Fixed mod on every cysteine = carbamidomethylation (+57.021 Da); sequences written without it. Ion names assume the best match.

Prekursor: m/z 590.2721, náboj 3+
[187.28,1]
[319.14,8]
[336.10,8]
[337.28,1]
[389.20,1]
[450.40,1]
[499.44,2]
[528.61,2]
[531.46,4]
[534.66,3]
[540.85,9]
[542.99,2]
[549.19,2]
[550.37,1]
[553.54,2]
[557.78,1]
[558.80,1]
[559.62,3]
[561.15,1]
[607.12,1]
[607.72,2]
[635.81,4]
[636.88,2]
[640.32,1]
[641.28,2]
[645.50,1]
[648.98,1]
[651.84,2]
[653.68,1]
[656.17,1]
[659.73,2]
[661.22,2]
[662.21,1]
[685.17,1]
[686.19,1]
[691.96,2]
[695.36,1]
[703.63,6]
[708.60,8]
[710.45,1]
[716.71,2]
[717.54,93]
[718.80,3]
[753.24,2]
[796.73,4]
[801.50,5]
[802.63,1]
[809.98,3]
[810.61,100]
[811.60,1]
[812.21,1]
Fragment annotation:
- y2, 336.10
- b13^3, 540.85
- b9^2, 542.99
- b11^2, 635.81
- b12^2, 717.54
- b13-H2O^2, 801.50
- b13^2, 810.61
ID: DKQLHSFDLEGYWM
Reliability: good
Mods: none
Molecular formula: C81H113N19O24S
Mass error: +1.0 ppm
Backbone bonds with an ion: 4 of 13
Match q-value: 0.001
From protein: Mannose-1-phosphate guanyltransferase (mpg1, O74484)
Location: 205-218
Taxon: Schizosaccharomyces pombe
Neutral mass: 1767.794 Da

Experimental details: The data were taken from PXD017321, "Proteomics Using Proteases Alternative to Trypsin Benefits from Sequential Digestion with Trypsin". The sample originates from Schizosaccharomyces pombe OY26. Recorded for this sample: strain: oy26; material: whole cell lysate; extract: in-gel digest with AspN. Digestion protease: Asp-N. Spectra were acquired by CID fragmentation; the instrument was LTQ Orbitrap Elite. Low-resolution MS/MS; allow 0.5 m/z on fragment masses.